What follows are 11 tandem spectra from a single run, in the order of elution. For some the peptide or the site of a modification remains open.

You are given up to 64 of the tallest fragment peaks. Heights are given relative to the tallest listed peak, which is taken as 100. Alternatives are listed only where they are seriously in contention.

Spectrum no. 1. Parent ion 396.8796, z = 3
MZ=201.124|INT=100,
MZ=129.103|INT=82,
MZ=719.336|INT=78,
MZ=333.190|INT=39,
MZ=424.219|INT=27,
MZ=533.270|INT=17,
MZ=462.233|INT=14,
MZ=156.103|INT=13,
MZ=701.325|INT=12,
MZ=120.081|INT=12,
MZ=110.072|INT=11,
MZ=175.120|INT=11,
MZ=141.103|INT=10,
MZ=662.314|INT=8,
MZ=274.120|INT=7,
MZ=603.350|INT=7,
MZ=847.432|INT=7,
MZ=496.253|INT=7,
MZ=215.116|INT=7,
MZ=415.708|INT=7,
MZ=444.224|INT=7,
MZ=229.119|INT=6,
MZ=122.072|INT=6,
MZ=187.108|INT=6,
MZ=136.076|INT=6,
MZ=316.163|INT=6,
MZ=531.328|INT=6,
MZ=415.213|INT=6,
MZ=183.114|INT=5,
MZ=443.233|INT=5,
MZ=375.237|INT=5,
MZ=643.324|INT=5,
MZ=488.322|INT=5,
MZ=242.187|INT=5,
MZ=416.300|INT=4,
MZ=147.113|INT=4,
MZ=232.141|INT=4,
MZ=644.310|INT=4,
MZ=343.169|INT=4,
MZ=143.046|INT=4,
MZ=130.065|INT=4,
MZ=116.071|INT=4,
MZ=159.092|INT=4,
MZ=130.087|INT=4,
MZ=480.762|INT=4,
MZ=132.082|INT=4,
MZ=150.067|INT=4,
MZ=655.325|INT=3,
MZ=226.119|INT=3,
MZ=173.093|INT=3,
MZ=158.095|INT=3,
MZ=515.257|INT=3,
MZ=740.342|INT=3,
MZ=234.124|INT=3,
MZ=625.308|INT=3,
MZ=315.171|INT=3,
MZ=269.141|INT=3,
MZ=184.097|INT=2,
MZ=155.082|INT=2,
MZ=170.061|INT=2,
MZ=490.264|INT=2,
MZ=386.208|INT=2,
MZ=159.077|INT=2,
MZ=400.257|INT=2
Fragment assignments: no ion series assigned
Possible peptides: no reliable match

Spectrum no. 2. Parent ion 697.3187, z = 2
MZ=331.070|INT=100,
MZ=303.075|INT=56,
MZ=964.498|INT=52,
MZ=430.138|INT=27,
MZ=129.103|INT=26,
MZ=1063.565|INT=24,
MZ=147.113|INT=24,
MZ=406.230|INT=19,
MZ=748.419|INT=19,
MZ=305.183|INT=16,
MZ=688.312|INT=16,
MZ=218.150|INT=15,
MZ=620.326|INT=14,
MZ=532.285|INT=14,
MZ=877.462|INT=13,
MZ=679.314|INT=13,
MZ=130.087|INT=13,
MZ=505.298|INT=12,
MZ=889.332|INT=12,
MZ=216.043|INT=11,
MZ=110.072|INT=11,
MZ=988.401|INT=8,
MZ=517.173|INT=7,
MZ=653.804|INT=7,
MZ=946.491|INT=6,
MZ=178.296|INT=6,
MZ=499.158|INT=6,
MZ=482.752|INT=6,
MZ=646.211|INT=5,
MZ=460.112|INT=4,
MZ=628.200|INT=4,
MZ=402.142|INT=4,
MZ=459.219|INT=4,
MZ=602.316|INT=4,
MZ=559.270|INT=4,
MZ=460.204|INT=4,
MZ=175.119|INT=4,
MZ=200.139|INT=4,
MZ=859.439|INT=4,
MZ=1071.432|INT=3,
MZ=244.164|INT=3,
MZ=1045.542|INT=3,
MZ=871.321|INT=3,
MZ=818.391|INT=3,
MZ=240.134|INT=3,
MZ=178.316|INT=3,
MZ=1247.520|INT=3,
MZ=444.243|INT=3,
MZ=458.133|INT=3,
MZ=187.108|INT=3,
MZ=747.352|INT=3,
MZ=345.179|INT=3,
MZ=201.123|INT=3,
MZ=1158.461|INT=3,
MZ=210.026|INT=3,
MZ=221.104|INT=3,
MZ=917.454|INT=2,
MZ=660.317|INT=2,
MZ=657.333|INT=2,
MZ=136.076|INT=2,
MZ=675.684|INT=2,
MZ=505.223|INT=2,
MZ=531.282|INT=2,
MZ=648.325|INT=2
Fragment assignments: 331.070 -> b2, 303.075 -> a2, 964.498 -> y9, 430.138 -> b3, 129.103 -> y1-H2O, 1063.565 -> y10, 147.113 -> y1, 406.230 -> y4, 748.419 -> y7, 305.183 -> y3, 688.312 -> precursor-H2O++, 218.150 -> y2, 620.326 -> y6, 532.285 -> y10++, 877.462 -> y8, 130.087 -> y1-NH3, 505.298 -> y5, 889.332 -> b7, 216.043 -> imm Y(ph), 988.401 -> b8, 517.173 -> b4, 653.804 -> y11++, 946.491 -> y9-H2O, 499.158 -> b4-H2O, 482.752 -> y9++, 646.211 -> b5, 628.200 -> b5-H2O, 402.142 -> a3, 602.316 -> y6-H2O, 460.204 -> int(SEKD), 200.139 -> y2-H2O, 1071.432 -> b9-H2O, 871.321 -> b7-H2O, 1247.520 -> b11, 444.243 -> int(VSEK), 187.108 -> int(VS), 345.179 -> int(SEK), 201.123 -> y2-NH3, 136.076 -> imm Y, 648.325 -> precursor-H3PO4++
Possible peptides:
1. SY[+79.9663]VSEKDVTSAK 99%
Backbone bonds with an ion: 11 of 11

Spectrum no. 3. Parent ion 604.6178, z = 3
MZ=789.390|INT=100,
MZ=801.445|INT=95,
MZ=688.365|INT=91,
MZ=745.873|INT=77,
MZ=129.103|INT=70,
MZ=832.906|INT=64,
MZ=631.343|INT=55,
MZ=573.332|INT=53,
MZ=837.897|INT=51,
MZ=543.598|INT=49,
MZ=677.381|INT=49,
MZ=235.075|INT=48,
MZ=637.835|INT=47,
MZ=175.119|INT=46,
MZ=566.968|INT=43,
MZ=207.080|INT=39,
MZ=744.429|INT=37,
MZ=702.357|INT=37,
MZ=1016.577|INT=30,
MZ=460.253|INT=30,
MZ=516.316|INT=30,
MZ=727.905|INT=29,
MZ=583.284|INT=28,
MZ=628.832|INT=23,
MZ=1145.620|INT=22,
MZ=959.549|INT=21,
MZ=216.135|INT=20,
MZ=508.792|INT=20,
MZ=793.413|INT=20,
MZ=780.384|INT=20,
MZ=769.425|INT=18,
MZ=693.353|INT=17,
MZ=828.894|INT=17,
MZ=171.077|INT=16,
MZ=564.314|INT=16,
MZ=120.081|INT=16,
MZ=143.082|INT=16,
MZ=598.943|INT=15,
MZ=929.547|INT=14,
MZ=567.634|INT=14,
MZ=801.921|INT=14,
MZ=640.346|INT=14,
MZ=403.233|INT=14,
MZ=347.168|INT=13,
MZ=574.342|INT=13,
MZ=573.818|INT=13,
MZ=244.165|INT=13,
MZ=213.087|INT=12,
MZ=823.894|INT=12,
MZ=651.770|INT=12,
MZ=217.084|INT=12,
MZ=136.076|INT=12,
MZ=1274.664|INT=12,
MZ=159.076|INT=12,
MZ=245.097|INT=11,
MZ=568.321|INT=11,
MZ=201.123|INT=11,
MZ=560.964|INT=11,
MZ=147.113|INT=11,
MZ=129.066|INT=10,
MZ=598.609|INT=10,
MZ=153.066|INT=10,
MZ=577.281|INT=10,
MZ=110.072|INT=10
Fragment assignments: 789.390 -> y13++, 801.445 -> y6, 688.365 -> y5, 745.873 -> y12++, 832.906 -> y14++, 573.332 -> y4, 235.075 -> b2, 637.835 -> y10++, 175.119 -> y1, 207.080 -> a2, 702.357 -> y11++, 1016.577 -> y8, 460.253 -> y3, 583.284 -> precursor-CH4SO+++, 628.832 -> y10-H2O++, 1145.620 -> y9, 216.135 -> int(SK), 508.792 -> y8++, 780.384 -> y13-H2O++, 693.353 -> y11-H2O++, 171.077 -> b2-CH4SO, 598.943 -> precursor-NH3+++, 929.547 -> y7, 347.168 -> y2, 823.894 -> y14-H2O++, 217.084 -> int(SE), 1274.664 -> y10, 598.609 -> precursor-H2O+++
Possible peptides:
1. M[+15.9949]SSSEEESKIDLLD[+57.0215]R 70%

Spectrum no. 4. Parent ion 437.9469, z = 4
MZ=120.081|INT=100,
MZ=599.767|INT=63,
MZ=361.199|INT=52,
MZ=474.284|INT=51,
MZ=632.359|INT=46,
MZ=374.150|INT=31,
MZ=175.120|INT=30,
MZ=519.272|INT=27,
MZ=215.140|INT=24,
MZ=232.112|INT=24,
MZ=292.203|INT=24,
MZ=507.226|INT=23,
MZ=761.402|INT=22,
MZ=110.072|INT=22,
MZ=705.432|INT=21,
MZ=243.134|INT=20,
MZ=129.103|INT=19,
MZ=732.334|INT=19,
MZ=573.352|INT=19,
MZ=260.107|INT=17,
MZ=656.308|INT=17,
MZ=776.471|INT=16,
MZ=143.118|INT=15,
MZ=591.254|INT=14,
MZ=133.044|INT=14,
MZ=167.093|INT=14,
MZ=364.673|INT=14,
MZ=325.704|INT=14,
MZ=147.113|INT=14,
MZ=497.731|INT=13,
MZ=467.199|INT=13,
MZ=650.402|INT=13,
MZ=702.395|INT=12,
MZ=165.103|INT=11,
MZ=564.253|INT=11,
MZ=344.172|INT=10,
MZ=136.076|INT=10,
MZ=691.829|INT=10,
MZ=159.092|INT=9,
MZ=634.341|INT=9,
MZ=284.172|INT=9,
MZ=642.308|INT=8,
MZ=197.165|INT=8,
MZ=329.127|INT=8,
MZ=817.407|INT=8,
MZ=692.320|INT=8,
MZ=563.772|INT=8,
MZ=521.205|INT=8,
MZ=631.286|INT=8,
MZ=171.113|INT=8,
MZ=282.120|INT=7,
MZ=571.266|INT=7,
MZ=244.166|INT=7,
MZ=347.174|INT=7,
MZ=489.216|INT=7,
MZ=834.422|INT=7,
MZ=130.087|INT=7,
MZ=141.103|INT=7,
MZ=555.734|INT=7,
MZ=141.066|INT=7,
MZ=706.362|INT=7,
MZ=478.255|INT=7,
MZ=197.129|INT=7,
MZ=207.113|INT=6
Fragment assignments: 120.081 -> imm F, 374.150 -> b3, 232.112 -> a2, 110.072 -> imm H, 129.103 -> y1-H2O, 260.107 -> b2, 133.044 -> a1, 147.113 -> y1, 497.731 -> y7++, 284.172 -> y2, 571.266 -> y8++, 489.216 -> y7-NH3++, 834.422 -> y6, 130.087 -> y1-NH3, 706.362 -> y5, 478.255 -> y3
Possible peptides:
1. C[+57.0215]VNFSFC[+57.0215]QDLH[+57.0215]HK 65%
2. C[+57.0215]VNFSFC[+57.0215]QD[+57.0215]LHHK 5%

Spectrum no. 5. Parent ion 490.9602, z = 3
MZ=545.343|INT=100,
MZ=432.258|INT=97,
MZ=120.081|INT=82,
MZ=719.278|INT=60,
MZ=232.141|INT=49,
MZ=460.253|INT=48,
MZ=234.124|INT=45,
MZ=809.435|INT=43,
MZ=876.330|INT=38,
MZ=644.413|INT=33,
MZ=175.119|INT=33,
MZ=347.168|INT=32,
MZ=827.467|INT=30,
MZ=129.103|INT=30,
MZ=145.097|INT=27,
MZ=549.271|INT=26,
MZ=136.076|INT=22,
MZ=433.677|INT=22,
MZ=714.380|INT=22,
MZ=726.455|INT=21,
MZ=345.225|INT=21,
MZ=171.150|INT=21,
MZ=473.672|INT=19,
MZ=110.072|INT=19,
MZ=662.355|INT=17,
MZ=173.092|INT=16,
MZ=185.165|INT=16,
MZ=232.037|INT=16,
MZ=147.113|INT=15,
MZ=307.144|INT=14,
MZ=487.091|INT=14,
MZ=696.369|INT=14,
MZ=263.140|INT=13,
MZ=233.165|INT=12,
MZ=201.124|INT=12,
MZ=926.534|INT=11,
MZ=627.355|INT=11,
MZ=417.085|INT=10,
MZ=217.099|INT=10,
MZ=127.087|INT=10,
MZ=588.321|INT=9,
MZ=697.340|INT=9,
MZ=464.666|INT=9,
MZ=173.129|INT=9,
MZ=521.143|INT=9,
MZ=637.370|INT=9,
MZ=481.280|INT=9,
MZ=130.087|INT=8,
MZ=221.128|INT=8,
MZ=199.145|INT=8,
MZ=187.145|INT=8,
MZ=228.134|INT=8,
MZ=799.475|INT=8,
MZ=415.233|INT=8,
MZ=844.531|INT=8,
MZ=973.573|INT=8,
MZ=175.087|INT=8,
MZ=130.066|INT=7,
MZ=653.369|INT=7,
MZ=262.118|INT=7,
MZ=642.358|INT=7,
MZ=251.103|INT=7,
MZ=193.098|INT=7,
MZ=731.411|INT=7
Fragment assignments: 545.343 -> y5, 432.258 -> y4, 644.413 -> y6, 175.119 -> y1, 827.467 -> b7, 714.380 -> b6, 345.225 -> y3, 171.150 -> a2, 696.369 -> b6-H2O, 926.534 -> b8, 627.355 -> b5, 481.280 -> b4-NH3, 199.145 -> b2, 799.475 -> a7, 415.233 -> y4-NH3, 844.531 -> y8, 973.573 -> y9
Possible peptides:
1. VVNK[+57.0215]ESLVISGLR 65%
2. [+57.0215]-VVNKESLVISGLR 5%

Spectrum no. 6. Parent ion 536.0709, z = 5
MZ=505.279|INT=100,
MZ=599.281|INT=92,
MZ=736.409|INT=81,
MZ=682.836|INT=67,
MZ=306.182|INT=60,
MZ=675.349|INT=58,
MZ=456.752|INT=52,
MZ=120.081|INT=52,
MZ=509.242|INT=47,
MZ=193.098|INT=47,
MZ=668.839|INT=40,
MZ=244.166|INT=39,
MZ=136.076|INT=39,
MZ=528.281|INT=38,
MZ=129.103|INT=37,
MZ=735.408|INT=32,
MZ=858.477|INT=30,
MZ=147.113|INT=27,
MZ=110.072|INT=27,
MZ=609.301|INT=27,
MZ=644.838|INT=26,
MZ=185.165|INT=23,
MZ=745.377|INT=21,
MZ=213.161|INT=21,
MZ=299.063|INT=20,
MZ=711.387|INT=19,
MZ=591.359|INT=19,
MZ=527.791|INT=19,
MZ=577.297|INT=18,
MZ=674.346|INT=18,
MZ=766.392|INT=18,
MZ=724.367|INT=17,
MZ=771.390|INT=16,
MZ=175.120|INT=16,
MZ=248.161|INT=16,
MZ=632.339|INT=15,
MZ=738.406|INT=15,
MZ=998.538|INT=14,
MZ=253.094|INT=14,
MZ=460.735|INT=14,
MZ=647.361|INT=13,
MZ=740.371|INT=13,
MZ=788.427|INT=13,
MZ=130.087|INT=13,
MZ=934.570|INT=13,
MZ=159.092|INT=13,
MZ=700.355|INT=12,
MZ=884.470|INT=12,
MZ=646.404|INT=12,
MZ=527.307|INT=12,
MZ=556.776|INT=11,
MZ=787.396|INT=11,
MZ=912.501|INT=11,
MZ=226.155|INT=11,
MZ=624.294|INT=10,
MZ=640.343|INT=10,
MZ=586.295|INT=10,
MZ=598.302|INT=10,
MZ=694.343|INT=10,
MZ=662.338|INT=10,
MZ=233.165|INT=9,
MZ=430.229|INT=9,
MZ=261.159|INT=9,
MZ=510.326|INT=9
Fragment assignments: 675.349 -> b5, 120.081 -> imm F, 528.281 -> b4, 110.072 -> imm H, 644.838 -> b11++, 175.120 -> y1, 788.427 -> b6, 884.470 -> b7-H2O, 556.776 -> y9++, 787.396 -> y13++, 586.295 -> b10-H2O++, 694.343 -> y11++
Possible peptides:
1. ERIEFLNEASVM[+15.9949]KGFTC[+57.0215]HHVVR isolated at M+1 85%
Backbone bonds with an ion: 7 of 21

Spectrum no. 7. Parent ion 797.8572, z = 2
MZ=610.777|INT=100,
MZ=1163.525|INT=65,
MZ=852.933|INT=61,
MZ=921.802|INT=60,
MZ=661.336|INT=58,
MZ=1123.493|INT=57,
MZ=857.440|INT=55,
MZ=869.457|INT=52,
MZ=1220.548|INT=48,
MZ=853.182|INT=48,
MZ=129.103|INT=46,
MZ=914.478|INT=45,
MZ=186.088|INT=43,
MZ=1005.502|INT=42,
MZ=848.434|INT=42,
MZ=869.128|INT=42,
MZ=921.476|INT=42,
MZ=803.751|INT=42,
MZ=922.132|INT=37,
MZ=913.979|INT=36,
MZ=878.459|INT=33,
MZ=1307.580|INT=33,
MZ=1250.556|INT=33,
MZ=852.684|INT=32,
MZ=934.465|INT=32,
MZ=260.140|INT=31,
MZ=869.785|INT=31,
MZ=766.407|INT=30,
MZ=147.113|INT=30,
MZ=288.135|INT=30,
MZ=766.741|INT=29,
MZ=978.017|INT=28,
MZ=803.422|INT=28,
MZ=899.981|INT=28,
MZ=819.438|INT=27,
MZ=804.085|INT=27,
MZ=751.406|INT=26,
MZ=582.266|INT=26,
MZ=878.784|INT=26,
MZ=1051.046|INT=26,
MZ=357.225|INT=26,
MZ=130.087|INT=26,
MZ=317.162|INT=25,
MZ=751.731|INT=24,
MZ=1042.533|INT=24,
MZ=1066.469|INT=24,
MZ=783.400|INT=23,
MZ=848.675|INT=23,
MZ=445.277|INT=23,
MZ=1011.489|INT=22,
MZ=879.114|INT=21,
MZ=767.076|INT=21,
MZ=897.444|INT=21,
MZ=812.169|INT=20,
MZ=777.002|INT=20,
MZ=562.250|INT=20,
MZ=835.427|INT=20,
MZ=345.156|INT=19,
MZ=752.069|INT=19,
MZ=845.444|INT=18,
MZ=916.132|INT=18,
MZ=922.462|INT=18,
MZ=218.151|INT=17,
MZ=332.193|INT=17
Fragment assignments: 610.777 -> y10++, 1123.493 -> y9, 1220.548 -> y10, 129.103 -> y1-H2O, 1307.580 -> y11, 260.140 -> a2, 147.113 -> y1, 288.135 -> b2, 130.087 -> y1-NH3, 562.250 -> y9++
Possible peptides:
1. TWSPPFESED[+57.0215]SQK 20%
2. TWSPPFESE[+57.0215]DSQK 10%
3. TWSPPFE[+57.0215]SEDSQK 10%

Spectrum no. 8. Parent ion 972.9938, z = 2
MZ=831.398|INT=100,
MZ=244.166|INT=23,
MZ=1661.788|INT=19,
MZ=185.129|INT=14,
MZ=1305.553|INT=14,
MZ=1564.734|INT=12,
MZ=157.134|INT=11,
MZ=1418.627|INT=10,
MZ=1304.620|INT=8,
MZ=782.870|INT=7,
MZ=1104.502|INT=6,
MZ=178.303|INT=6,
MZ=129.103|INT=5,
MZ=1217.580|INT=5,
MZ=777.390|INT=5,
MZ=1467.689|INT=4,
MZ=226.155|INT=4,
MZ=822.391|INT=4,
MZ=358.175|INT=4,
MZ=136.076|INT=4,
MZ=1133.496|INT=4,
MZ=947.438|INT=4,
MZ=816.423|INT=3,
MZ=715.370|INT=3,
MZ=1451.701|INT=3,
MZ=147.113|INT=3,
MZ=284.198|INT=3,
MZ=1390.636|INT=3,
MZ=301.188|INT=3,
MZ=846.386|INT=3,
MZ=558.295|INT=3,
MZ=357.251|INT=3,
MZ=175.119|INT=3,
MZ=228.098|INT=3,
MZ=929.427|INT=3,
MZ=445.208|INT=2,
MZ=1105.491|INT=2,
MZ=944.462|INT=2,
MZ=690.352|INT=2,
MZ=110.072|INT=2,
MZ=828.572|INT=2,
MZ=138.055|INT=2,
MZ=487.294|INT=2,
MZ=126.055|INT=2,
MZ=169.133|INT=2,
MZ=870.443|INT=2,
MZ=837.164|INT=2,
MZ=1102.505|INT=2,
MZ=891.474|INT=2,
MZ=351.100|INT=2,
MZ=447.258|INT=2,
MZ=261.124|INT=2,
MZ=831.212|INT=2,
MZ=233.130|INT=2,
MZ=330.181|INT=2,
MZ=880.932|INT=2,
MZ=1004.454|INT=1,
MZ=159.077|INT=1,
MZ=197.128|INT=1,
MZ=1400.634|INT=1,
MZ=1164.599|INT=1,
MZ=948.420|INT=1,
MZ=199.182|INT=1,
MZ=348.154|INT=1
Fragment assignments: 831.398 -> y14++, 244.166 -> y2, 1661.788 -> y14, 185.129 -> b2, 1564.734 -> y13, 157.134 -> a2, 1304.620 -> y11, 782.870 -> y13++, 1104.502 -> y9, 129.103 -> y1-H2O, 1217.580 -> y10, 1467.689 -> y12, 226.155 -> y2-H2O, 822.391 -> y14-H2O++, 358.175 -> int(PPY), 136.076 -> imm Y, 715.370 -> y6, 147.113 -> y1, 284.198 -> b3, 558.295 -> int(PPYSL), 357.251 -> y3, 445.208 -> int(PPYS), 944.462 -> y8, 169.133 -> int(VP-CO), 261.124 -> int(PY), 233.130 -> int(PY-CO), 880.932 -> y15++, 159.077 -> int(TG), 197.128 -> int(VP), 348.154 -> int(PYS)
Possible peptides:
1. AIVPPYSLC[+57.0215]QTGED[+57.0215]LPK 50%
2. AIVPPYSLC[+57.0215]QTGE[+57.0215]DLPK 25%

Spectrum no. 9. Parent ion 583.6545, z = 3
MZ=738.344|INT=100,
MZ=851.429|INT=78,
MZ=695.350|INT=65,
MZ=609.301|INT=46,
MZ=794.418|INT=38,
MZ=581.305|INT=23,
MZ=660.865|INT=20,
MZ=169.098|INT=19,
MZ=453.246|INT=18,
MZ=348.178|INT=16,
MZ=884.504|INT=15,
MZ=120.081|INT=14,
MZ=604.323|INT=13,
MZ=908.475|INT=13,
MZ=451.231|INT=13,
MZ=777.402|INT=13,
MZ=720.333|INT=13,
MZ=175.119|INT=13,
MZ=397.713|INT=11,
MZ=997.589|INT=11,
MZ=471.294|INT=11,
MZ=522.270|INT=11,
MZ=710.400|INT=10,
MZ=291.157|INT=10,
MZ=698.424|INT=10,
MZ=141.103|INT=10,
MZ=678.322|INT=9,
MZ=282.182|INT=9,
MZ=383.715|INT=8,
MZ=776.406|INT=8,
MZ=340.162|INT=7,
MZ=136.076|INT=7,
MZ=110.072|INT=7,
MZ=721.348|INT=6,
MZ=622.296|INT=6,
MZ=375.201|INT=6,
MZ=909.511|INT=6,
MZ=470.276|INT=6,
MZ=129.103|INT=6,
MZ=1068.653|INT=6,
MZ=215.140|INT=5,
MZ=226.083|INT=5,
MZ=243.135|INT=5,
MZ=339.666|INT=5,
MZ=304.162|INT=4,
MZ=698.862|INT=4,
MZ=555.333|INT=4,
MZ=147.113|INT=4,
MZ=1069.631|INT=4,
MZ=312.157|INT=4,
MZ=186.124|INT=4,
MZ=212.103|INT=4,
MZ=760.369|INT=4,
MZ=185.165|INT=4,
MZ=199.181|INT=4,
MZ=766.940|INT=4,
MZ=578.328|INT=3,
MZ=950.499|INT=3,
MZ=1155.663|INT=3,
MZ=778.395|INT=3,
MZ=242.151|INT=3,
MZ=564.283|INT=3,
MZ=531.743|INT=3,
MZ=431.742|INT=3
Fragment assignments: 660.865 -> y11++, 120.081 -> imm F, 604.323 -> y10++, 175.119 -> y1, 710.400 -> y12++, 136.076 -> imm Y, 110.072 -> imm H, 312.157 -> b3-H2O, 766.940 -> y13++, 950.499 -> y7
Possible peptides:
1. ESLVISGLR[+14.0157]HFTGYR 35%

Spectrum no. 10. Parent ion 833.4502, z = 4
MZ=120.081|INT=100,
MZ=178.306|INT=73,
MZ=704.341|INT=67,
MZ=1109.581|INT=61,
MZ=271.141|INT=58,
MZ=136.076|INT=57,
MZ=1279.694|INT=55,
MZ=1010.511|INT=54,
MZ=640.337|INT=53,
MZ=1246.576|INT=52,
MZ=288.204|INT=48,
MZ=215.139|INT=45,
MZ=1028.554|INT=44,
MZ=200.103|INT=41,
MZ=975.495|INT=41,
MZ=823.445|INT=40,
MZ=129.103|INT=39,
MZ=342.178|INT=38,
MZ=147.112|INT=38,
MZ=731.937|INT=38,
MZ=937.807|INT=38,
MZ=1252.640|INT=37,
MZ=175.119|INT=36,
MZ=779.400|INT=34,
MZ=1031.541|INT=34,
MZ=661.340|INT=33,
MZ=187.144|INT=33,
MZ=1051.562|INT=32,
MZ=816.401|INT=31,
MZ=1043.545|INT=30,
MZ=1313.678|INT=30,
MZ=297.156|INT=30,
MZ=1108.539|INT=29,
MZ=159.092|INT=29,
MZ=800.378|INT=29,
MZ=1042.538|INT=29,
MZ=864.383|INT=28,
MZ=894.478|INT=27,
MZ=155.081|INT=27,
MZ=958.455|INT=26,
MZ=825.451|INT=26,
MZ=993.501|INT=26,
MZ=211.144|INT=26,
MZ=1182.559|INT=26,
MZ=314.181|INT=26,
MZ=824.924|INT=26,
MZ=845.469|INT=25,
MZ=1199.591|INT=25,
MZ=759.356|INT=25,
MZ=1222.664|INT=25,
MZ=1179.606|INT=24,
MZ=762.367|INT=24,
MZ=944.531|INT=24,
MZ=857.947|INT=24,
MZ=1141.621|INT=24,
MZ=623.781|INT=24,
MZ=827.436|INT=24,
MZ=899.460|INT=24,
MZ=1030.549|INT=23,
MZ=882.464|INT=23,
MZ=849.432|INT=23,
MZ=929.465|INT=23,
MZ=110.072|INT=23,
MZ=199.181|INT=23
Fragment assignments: 704.341 -> y6, 271.141 -> b4, 136.076 -> imm Y, 1246.576 -> y11, 288.204 -> y2, 200.103 -> b3, 342.178 -> b5, 175.119 -> y1, 800.378 -> y7-CH4SO, 864.383 -> y7, 958.455 -> y18++, 1182.559 -> y11-CH4SO, 314.181 -> a5, 623.781 -> y11++, 110.072 -> imm H
Possible peptides:
1. GAAAAPLLVAVAALLLGAAGHLYPGEVC[+57.0215]PGM[+15.9949]DIR 75%
2. GAAAAPLLVAVAALLLGAAGHLYPGEVC[+57.0215]P[+15.9949]GMDIR 15%

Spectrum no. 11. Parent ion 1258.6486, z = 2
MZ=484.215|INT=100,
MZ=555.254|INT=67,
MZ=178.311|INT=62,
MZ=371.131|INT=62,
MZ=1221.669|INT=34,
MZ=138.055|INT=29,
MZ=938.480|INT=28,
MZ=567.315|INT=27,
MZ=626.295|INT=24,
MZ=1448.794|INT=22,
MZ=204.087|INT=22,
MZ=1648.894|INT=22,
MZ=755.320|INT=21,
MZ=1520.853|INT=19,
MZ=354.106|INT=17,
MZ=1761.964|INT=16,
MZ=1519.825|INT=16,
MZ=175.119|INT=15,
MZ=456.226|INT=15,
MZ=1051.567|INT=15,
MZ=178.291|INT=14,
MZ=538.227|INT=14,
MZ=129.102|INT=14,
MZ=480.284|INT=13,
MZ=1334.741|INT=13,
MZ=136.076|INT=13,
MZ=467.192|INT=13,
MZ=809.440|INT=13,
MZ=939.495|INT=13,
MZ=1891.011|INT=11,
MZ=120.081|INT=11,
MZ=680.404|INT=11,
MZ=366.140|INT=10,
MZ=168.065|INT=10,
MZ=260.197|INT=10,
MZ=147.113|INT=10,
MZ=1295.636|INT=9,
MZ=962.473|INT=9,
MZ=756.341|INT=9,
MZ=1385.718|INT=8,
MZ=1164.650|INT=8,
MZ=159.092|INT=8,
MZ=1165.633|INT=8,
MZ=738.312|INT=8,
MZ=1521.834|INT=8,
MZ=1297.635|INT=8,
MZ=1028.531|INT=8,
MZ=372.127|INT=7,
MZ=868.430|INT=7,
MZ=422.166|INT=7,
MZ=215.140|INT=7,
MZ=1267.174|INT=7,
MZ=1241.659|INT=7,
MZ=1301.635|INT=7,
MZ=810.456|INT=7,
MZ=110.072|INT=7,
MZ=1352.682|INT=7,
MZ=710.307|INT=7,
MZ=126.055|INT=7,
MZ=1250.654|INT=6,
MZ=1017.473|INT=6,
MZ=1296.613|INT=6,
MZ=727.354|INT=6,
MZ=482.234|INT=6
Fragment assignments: 484.215 -> b5, 555.254 -> b6, 371.131 -> b4, 1221.669 -> y11, 938.480 -> y8, 567.315 -> y5, 626.295 -> b7, 1448.794 -> y13, 1648.894 -> y15, 755.320 -> b8, 354.106 -> b4-NH3, 1761.964 -> y16, 1519.825 -> y14, 1051.567 -> y9, 538.227 -> b6-NH3, 129.102 -> y1-H2O, 480.284 -> y4, 1334.741 -> y12, 136.076 -> imm Y, 467.192 -> b5-NH3, 809.440 -> y7, 1891.011 -> y17, 680.404 -> y6, 260.197 -> y2, 147.113 -> y1, 1295.636 -> b13, 1164.650 -> y10, 738.312 -> b8-NH3, 868.430 -> b9
Possible peptides:
1. [+27.9949]-GGNNLAAELEANLGLIEEISGYLK 85%
Backbone bonds with an ion: 19 of 23

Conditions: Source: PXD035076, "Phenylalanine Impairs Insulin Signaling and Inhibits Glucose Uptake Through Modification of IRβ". Sampled organism(s): Homo sapiens. Sample details: strain: HepG2; material: cells; genotype: ectopic expression of FLAG-tagged insulin receptor; extract: anti-FLAG immunoprecipitation of insulin receptor, on-bead trypsin digest. The protease here was trypsin. Recorded with HCD fragmentation (instrument: Orbitrap Fusion Lumos).